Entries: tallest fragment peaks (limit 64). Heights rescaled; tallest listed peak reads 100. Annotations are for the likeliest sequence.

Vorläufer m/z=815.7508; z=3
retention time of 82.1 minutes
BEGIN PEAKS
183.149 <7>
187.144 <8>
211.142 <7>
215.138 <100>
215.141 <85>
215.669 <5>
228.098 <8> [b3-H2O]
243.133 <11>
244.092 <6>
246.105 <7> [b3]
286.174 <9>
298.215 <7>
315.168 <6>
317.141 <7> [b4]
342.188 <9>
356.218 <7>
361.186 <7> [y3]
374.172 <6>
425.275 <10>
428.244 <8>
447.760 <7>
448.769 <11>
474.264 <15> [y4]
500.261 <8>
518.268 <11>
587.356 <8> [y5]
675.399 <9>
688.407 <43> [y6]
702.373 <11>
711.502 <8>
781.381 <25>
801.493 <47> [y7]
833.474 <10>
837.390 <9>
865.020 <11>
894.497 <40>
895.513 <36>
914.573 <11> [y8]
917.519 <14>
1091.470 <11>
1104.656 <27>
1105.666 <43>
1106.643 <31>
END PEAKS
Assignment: SSAAMSTYAGIFTDQLLTLLRGE
ID confidence: 0.90
Molecular formula: C107H173N27O36S
Monoisotopic mass: 2444.2257 Da
Precursor error: +2.0 ppm
Explained intensity: 20%
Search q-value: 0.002
Protein: Apolipoprotein C-II (Apoc2, Q05020)
Position in protein: 75-97
Observed mass: 2444.231 Da
Stretches of unproven order: S1-A3, M5-Q15, R21-E23

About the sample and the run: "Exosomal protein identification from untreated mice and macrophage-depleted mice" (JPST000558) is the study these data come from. The biological material was derived from Mus musculus. Exosomes isolated from mouse plasma; proteomic LC-MS/MS on a Q Exactive. Proteolysis was carried out with trypsin. Instrument = Q Exactive.